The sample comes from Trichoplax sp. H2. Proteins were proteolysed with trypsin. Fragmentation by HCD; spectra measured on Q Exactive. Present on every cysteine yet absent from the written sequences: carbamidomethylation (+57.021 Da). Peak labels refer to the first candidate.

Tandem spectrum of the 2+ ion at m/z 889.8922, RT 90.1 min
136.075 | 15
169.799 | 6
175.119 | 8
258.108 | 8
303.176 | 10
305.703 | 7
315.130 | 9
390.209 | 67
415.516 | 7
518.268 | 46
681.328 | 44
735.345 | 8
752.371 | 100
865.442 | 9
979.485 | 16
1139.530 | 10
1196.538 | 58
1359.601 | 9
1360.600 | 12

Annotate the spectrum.
175.119 -> y1, 303.176 -> y2, 390.209 -> y3, 518.268 -> y4, 681.328 -> y5, 752.371 -> y6, 865.442 -> y7, 979.485 -> y8, 1139.530 -> y9, 1196.538 -> y10, 1359.601 -> y11, 735.345 -> y6-NH3, 258.108 -> b3-H2O, 315.130 -> b4-H2O, 136.075 -> immonium Y, 1360.600 -> y11 13C

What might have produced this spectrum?
SSTGSYGCNIAYQSQR (secure)

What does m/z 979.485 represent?
Ion: y8. m/z: 979.485. Corresponds to the last 8 residues (NIAYQSQR), charge 1+.

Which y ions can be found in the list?
y1, y2, y3, y4, y5, y6, y7, y8, y9, y10 and y11.

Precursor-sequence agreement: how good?
Referenced to the computed m/z of 889.8918, the error is +0.5 ppm.